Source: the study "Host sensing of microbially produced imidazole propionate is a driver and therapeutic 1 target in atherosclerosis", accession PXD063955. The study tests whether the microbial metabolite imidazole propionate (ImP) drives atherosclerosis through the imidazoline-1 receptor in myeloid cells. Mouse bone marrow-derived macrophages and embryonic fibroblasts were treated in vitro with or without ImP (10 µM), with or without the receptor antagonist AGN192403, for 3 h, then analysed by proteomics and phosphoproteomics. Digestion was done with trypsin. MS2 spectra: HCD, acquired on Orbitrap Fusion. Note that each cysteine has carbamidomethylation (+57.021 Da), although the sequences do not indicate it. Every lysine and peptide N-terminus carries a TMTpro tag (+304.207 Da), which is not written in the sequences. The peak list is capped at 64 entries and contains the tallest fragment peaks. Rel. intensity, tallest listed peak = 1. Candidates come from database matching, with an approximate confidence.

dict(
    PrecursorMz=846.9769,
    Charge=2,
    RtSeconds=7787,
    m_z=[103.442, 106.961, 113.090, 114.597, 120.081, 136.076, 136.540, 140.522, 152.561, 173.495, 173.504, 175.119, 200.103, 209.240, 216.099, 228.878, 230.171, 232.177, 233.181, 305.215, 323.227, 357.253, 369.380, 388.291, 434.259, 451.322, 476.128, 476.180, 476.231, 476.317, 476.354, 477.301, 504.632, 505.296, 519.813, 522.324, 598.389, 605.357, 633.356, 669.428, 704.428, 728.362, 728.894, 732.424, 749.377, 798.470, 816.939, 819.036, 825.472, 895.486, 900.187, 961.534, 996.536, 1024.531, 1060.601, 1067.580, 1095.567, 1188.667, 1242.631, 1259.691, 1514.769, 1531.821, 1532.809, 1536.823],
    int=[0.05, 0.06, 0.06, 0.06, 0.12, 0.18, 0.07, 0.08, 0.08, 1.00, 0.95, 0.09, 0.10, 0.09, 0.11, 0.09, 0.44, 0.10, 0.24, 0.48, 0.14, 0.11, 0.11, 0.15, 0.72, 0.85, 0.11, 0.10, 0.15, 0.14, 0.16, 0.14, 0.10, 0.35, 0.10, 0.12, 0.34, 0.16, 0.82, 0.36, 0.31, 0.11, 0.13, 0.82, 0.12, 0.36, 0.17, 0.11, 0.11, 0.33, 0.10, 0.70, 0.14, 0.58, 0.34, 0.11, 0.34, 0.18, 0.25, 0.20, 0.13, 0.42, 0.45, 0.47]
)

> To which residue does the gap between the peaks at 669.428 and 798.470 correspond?
Spacing 129.042 -> glutamate (E), residue mass 129.043.

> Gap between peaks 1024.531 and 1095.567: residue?
The residue mass of alanine (A) is 71.037, which matches the gap of 71.036.

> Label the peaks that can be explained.
451.322	y1
598.389	y2
669.428	y3
798.470	y4
961.534	y5
1060.601	y6
1188.667	y7
1259.691	y8
434.259	b1
505.296	b2
633.356	b3
732.424	b4
895.486	b5
1024.531	b6
1095.567	b7
1242.631	b8
477.301	a2
605.357	a3
704.428	a4
996.536	a6
200.103	internal-AQ
120.081	F immonium
136.076	Y immonium
305.215	cleaved tag

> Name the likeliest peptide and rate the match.
EAQVYEAFK
Match probability: 99%
Other possibilities: -

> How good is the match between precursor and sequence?
Theoretical m/z 846.9763; mass error +0.8 ppm.

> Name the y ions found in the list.
y1, y2, y3, y4, y5, y6, y7 and y8.